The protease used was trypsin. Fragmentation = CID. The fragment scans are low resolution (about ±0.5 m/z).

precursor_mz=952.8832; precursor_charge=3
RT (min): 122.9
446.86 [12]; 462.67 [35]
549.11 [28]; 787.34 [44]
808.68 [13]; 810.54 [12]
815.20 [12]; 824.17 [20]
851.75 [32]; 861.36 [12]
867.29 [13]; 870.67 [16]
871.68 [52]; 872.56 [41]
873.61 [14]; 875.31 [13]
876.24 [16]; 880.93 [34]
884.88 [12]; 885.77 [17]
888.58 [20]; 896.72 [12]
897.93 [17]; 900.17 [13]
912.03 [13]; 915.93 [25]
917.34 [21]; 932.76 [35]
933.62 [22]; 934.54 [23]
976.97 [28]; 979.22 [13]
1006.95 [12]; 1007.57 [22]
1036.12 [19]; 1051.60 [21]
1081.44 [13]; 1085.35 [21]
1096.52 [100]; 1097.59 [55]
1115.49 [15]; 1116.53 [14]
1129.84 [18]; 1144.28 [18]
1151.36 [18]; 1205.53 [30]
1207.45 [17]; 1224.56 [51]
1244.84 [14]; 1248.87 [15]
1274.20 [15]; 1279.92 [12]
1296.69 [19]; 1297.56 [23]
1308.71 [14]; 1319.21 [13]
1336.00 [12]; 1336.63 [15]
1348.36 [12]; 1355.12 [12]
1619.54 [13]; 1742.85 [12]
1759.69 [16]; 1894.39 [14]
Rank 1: ALDFTQWLMVLKISLPVIGLDELLK selected as M+1 (prob. 0.80); alternatively ALDFTQ(+0.98)WLMVLKISLPVIGLDELLK (prob. 0.05)
The extra dalton could be deamidation or an isotope peak.
Observed mass: 2855.628 Da (M+1 peak)
Peak labels under the best match: y7 = 787.34, y10 = 1096.52, y12 = 1296.69, y16^2 = 875.31, y23^2 = 1336.63, b14^2 = 824.17, b15^2 = 880.93, b24^2 = 1355.12, b15-H2O^2 = 871.68, b10 or y21^2 = 1205.53, y10 iso1 = 1097.59